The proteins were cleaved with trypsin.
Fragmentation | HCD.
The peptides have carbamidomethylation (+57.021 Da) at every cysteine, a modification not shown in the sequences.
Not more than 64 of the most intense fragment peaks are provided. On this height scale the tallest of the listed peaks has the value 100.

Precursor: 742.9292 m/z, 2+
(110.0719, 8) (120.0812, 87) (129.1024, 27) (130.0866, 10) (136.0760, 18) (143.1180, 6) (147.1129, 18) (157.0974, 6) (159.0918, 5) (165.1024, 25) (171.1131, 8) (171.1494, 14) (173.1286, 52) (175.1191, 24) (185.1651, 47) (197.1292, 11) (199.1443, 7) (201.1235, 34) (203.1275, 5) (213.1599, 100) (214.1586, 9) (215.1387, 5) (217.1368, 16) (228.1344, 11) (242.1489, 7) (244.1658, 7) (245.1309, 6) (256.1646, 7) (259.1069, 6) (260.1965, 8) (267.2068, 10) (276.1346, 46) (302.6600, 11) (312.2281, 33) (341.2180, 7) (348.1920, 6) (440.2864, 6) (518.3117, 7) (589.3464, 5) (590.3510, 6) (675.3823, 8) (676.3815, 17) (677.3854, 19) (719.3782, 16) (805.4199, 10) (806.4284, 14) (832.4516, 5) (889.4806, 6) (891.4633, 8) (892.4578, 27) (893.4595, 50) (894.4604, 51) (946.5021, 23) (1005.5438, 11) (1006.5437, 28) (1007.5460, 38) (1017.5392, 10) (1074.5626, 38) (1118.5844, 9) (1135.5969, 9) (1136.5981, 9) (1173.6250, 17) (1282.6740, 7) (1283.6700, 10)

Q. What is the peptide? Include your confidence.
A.
1) VLVVGAGGIGCELLK: fairly confident, 95%

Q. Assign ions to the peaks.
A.
  213.1599 b_2
  185.1651 a_2
  1074.5626 y_11
  312.2281 b_3
  129.1024 y_1-H2O
  946.5021 y_9
  147.1129 y_1
  1173.6250 y_12
  719.3782 y_6
  228.1344 int(VGA)
  1017.5392 y_10
  130.0866 y_1-NH3
  260.1965 y_2
  256.1646 int(VVG)
  889.4806 y_8
  832.4516 y_7

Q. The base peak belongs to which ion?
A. The signal at m/z 213.1599 corresponds to b_2, namely the first 2 residues (VL), charge 1+.